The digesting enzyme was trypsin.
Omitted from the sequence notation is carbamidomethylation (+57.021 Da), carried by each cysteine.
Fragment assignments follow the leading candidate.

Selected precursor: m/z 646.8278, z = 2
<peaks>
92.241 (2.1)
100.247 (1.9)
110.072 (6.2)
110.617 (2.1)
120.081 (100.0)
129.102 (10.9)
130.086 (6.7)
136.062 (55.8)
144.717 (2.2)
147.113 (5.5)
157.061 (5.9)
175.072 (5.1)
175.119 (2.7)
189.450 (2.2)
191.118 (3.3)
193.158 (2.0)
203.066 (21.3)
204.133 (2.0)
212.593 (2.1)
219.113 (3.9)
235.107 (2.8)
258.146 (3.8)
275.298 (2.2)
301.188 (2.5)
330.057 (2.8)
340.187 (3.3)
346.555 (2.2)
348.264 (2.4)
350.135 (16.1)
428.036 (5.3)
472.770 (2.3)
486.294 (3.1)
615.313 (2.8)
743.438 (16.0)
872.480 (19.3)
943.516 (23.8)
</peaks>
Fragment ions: 147.113: y1 +K, 486.294: y4 +PLE, 743.438: y6 +TR, 872.480: y7 +E, 943.516: y8 +A, 203.066: b2 +SD, 350.135: b3 +F, 129.102: y1-H2O, 130.086: y1-NH3, 258.146: y2-H2O, 175.072: a2, 191.118: int(FA-CO), 219.113: int(FA), 340.187: int(PLE), 120.081: imm F
Interpretation: SDFAETRPLEK (prob. 99%)
Modifications: none | Chemical formula: C56H89N15O20 | Theoretical neutral mass: 1291.6408 Da | Precursor mass error: +0.2 ppm | Residues whose order the peaks leave open: S1-D2, T6-R7, P8-E10